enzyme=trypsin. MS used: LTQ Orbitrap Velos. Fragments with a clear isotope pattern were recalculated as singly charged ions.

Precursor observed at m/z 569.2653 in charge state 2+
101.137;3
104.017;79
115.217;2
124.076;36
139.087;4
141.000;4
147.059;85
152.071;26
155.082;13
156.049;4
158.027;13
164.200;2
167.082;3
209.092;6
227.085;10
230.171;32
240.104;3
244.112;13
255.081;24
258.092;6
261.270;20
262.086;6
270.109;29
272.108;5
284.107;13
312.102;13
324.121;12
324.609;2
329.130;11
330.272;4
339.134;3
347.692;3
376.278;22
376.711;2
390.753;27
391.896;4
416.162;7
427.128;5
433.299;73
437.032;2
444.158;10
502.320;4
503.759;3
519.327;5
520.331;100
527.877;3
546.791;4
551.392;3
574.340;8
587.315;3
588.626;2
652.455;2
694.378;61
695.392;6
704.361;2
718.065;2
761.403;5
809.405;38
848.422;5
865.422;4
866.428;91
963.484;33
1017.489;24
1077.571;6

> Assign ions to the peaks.
y1 +K[TMT6plex] = 376.278, y2 +G = 433.299, y3 +S = 520.331, y4 +C[Propionamide] = 694.378, y4 2+ = 347.692, y5 +D = 809.405, y6 +G = 866.428, y7 +P = 963.484, b2 +C[Propionamide]P = 272.108, b3 +G = 329.130, b4 +D = 444.158, y3-H2O = 502.320, y6-H2O = 848.422, a1 = 147.059, a2 = 244.112, a4 = 416.162, internal-PG = 155.082, internal-C[Propionamide]S = 262.086, internal-PGD = 270.109, whole tag = 230.171

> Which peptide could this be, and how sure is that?
C[Propionamide]PGDC[Propionamide]SGK[TMT6plex] (very strong, 99%)

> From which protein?
Tenascin-R (Tnr, Q8BYI9), residues 266 to 273.